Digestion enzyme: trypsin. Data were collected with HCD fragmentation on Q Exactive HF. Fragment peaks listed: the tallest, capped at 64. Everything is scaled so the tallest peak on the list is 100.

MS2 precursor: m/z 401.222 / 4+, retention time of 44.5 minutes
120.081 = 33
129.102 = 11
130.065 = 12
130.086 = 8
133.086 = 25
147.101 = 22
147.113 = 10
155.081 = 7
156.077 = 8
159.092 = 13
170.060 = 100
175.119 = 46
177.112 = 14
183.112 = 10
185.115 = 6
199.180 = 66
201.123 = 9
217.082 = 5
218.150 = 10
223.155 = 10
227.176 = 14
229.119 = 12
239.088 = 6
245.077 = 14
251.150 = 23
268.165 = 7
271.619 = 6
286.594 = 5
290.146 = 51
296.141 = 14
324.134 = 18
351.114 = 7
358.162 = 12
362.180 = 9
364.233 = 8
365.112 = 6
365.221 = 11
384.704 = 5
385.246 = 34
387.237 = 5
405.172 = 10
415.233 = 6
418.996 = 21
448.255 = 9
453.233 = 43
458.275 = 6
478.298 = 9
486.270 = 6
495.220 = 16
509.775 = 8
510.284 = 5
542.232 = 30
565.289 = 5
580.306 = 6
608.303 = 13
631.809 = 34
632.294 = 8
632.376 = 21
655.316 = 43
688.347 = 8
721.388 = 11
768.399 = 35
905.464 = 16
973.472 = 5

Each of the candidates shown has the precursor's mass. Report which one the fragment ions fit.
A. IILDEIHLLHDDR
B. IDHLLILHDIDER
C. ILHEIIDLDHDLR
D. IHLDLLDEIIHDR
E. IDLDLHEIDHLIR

A, sequence IILDEIHLLHDDR.

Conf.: 99%
Identified fragments: 175.119 (y1+), 199.180 (a2+), 227.176 (b2+), 271.619 (y4++), 290.146 (y2+), 358.162 (internal-LDE), 364.233 (internal-IHL), 384.704 (y6++), 405.172 (y3+), 453.233 (y7++), 495.220 (internal-DEIH), 509.775 (y8++), 542.232 (y4+), 565.289 (y9-H2O++), 631.809 (y10++), 655.316 (y5+), 688.347 (y11++), 768.399 (y6+), 905.464 (y7+)